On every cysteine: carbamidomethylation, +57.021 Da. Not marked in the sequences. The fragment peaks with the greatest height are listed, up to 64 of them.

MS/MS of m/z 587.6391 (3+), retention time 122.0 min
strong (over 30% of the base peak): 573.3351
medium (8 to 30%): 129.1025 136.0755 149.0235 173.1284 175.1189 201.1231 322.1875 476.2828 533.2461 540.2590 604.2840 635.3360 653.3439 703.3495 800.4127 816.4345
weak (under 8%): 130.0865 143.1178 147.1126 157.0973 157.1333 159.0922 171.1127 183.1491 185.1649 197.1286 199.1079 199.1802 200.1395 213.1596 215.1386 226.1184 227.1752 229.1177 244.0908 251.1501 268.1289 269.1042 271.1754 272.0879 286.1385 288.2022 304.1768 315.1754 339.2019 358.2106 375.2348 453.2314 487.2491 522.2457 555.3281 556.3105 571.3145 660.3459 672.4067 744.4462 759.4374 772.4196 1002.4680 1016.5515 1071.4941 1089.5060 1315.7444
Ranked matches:
#1 ALHMSLFSDSVPTSIR: high, 99%
PTMs: none; Chemical formula: C77H125N21O24S; Theoretical neutral mass: 1759.8927 Da; Share of listed intensity explained: 61%; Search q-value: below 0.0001; Neutral mass: 1759.895 Da; Order not shown by the fragments: A1-H3, S8-D9
Peak annotations:
157.1333 a2
171.1127 internal PT-CO
173.1284 internal SL-CO
175.1189 y1
197.1286 internal VP
199.1079 internal PT
201.1231 internal SL
251.1501 internal LH
268.1289 internal PTS-H2O
269.1042 internal HM
271.1754 y2-NH3
286.1385 internal PTS
288.2022 y2
304.1768 b3-H2O
322.1875 b3
358.2106 y3-NH3
375.2348 y3
453.2314 b4
476.2828 y4
522.2457 b5-H2O
540.2590 b5
555.3281 y5-H2O
556.3105 y5-NH3
573.3351 y5
635.3360 b6-H2O
653.3439 b6
672.4067 y6
759.4374 y7
772.4196 a7
800.4127 b7
1002.4680 b9
1071.4941 b10-H2O
1089.5060 b10

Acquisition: Sample origin: Schistosoma mansoni. Experimental condition: material: male head; time: adult, 45 days after mouse infection; sex: male. The digest was prepared with trypsin.